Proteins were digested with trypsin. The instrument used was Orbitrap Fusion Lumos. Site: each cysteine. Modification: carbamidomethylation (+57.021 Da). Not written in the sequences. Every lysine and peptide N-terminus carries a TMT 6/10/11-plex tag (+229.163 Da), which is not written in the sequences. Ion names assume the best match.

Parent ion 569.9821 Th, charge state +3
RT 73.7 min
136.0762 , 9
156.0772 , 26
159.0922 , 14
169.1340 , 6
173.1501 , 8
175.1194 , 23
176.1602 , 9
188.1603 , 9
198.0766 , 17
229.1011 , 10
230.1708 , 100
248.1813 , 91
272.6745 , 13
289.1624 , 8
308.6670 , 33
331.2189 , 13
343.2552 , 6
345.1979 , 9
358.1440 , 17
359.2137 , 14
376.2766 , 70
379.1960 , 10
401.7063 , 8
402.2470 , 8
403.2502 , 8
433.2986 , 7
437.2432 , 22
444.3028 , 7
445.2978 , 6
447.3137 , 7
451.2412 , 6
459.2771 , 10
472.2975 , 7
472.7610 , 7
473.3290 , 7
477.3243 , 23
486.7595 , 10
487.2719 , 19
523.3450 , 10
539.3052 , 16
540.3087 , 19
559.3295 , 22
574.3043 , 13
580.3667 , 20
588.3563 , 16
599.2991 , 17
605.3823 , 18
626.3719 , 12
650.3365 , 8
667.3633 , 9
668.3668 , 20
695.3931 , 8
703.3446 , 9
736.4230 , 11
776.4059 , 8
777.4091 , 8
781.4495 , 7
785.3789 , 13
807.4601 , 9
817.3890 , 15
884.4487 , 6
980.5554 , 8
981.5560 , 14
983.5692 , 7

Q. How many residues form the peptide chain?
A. It has 10 residues.

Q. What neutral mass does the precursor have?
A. 1706.924 Da, where the mass equals 3 times (m/z − 1.00728).

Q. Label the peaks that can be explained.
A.
y1: 376.2766
y2: 477.3243
y3: 605.3823
y4: 736.4230
y5: 807.4601
b1: 345.1979
b3^2: 308.6670
b4^2: 401.7063
b5^2: 451.2412
b6^2: 486.7595
y3-17: 588.3563
b3-17: 599.2991
b4-17: 785.3789
b5-17: 884.4487
imm(W): 159.0922
whole tag: 230.1708

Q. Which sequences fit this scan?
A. DRDWVAMQTK
Est. probability: 99%